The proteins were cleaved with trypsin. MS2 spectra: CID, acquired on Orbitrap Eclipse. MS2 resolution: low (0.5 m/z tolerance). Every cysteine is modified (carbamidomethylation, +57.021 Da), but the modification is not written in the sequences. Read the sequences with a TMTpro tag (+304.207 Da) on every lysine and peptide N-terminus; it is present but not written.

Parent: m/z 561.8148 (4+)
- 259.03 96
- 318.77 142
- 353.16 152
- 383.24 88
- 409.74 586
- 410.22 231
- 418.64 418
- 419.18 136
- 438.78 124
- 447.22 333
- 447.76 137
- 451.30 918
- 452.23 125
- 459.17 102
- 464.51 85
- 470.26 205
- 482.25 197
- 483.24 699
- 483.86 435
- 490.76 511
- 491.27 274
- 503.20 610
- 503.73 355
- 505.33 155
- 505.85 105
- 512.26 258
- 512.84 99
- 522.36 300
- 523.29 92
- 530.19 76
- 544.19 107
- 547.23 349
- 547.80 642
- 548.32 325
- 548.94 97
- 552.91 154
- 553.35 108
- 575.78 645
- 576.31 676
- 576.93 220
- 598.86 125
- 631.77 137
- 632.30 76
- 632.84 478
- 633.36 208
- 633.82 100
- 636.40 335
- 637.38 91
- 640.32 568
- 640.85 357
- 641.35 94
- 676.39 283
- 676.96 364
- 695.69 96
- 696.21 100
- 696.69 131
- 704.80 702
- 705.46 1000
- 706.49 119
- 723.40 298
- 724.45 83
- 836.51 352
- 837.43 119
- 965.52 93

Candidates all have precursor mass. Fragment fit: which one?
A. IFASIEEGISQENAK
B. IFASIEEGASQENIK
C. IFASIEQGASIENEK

Choose A, IFASIEEGISQENAK. Matched b and y ion counts: 15 for A, 11 for B and 11 for C.

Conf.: 99%
Peaks accounted for:
| m/z | ion |
|---|---|
| 451.30 | y(1) |
| 704.80 | y(10)++ |
| 575.78 | y(8)++ |
| 640.32 | y(9)++ |
| 490.76 | y(6)++ |
| 632.84 | b(9)++ |
| 836.51 | b(5) |
| 547.23 | y(7)++ |
| 636.40 | y(3) or b(3) |
| 447.22 | y(5)++ |
| 522.36 | y(2) |
| 723.40 | b(4) |
| 676.39 | b(10)++ |
| 505.33 | y(2)-NH3 |
| 318.77 | y(3)++ or b(3)++ |
| 452.23 | y(1) 13C |
| 837.43 | b(5) 13C |
| 965.52 | b(6) |
| 523.29 | y(2) 13C |
| 383.24 | y(4)++ |
| 724.45 | b(4) 13C |